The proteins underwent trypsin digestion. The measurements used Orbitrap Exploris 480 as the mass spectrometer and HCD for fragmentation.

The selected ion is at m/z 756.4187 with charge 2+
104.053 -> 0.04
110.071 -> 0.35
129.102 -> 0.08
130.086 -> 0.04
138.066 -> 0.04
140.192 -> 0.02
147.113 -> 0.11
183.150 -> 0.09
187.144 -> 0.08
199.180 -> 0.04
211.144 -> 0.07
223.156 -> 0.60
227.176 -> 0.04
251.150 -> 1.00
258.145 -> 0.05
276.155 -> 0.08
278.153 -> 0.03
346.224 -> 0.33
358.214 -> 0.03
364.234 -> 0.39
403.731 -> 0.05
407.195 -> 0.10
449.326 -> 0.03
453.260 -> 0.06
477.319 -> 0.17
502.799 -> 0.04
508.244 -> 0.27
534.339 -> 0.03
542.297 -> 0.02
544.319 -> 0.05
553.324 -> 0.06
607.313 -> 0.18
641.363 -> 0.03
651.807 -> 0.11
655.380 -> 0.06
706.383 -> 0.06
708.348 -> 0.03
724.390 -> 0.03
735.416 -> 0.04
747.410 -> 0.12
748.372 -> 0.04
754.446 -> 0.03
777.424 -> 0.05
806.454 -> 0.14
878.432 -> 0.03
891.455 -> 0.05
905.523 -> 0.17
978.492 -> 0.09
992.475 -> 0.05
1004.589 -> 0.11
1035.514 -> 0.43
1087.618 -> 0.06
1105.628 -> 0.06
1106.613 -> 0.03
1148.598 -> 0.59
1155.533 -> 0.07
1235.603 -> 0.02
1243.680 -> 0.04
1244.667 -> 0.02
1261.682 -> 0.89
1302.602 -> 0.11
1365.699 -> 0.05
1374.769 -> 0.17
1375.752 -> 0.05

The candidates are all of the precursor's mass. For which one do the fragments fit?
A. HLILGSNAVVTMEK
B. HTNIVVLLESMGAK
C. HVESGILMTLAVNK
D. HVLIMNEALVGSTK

Answer: A
Matching the b and y ions to the spectrum gives 26 for A, 4 for B, 3 for C and 3 for D.

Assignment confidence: 99%
What each peak is:
- 104.053: Imm-M
- 110.071: Imm-H
- 129.102: y1-H2O
- 130.086: y1-NH3
- 147.113: y1
- 199.180: internal LI-CO
- 223.156: a2
- 227.176: internal LI
- 251.150: b2
- 258.145: y2-H2O
- 276.155: y2
- 346.224: b3-H2O
- 364.234: b3
- 403.731: b8^2
- 407.195: y3
- 449.326: a4
- 453.260: b9^2
- 477.319: b4
- 502.799: b10^2
- 508.244: y4
- 534.339: b5
- 544.319: b11-H2O^2
- 553.324: b11^2
- 607.313: y5
- 706.383: y6
- 735.416: b7
- 747.410: p-H2O^2
- 777.424: y7
- 806.454: b8
- 891.455: y8
- 905.523: b9
- 978.492: y9
- 1004.589: b10
- 1035.514: y10
- 1087.618: b11-H2O
- 1105.628: b11
- 1148.598: y11
- 1243.680: y12-H2O
- 1244.667: y12-NH3
- 1261.682: y12
- 1374.769: y13